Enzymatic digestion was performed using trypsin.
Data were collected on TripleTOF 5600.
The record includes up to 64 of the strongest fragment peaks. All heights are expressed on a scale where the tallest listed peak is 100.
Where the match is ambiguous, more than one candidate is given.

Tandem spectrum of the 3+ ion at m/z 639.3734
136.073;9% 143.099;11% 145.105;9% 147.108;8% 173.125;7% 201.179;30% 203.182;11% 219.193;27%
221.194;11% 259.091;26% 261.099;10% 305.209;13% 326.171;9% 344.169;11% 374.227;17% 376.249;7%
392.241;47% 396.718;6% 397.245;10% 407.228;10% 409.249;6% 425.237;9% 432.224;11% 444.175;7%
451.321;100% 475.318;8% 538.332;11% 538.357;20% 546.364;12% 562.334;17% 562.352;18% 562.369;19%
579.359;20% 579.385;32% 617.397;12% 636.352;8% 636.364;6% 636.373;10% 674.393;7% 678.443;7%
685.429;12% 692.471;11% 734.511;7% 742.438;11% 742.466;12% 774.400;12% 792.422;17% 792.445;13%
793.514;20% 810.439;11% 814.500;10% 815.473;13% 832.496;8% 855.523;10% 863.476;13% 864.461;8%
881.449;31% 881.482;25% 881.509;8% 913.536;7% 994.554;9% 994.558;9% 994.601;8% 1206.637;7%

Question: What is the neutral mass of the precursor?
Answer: 1915.098 Da = 3 × (m/z − 1.00728).

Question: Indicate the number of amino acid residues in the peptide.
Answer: Residue count: 12.

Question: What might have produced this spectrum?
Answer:
1. [+304.2054]-SPFSSALETLQK[+304.2054] (confidence 0.99)

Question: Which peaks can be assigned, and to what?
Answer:
  392.24 b1
  451.32 y1
  562.35 y2-NH3
  579.39 y2
  636.36 b3
  692.47 y3
  792.42 b5-H2O
  793.51 y4
  810.44 b5
  863.48 b6-H2O
  881.48 b6
  994.55 b7
  1206.64 b9-H2O

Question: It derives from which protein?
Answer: RNase III domain-containing protein (Ahy_A01g001901, A0A445EQ59), residues 35 to 46; the same sequence is also encoded elsewhere (other genes: 1).